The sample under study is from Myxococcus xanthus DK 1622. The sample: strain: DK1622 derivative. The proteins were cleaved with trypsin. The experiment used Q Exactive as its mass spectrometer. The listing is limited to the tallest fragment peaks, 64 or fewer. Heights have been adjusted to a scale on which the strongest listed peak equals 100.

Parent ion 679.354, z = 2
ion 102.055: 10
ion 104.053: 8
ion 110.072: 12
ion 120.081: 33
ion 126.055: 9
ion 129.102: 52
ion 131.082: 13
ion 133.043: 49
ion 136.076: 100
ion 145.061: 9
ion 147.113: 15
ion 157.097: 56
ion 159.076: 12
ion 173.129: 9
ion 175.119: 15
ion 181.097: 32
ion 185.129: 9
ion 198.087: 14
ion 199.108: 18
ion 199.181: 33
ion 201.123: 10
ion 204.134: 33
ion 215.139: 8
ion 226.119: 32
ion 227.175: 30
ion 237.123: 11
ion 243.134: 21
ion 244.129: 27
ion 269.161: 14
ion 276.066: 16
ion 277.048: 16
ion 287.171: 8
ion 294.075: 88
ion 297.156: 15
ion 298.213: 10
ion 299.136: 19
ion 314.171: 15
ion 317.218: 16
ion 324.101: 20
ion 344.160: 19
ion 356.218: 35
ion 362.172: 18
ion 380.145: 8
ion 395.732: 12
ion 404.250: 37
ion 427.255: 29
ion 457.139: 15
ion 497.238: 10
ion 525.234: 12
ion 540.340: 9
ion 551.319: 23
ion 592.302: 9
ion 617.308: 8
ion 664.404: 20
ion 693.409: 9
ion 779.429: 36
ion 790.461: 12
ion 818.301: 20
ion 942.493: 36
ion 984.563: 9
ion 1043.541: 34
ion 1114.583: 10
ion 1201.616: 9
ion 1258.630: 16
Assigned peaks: y1+ +K 147.113 | y2+ +G 204.134 | y3+ +L 317.218 | y4+ +S 404.250 | y5+ +F 551.319 | y6+ +L 664.404 | y7+ +D 779.429 | y8+ +Y 942.493 | y9+ +T 1043.541 | y10+ +A 1114.583 | y11+ +S 1201.616 | y12+ +G 1258.630 | b2+ +VG 157.097 | b3+ +S 244.129 | y11-H2O++ 592.302 | b3-H2O+ 226.119 | b4-H2O+ 297.156 | a2+ 129.102 | int SA-CO 131.082 | int GS 145.061 | int SA 159.076 | int SL-CO 173.129 | int SL 201.123 | int TYD 380.145 | imm. F 120.081 | imm. Y 136.076
Possible sequences: {"VGSATYDLFSLGK": "99%"}
Mods: none
Formula: C62H96N14O20
Theoretical neutral mass: 1356.6925 Da
Bond coverage: 12 of 12
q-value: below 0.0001
Protein match: Aconitate hydratase (acnA, Q1DCK3)
Organism: Myxococcus xanthus
Order not shown by the fragments: none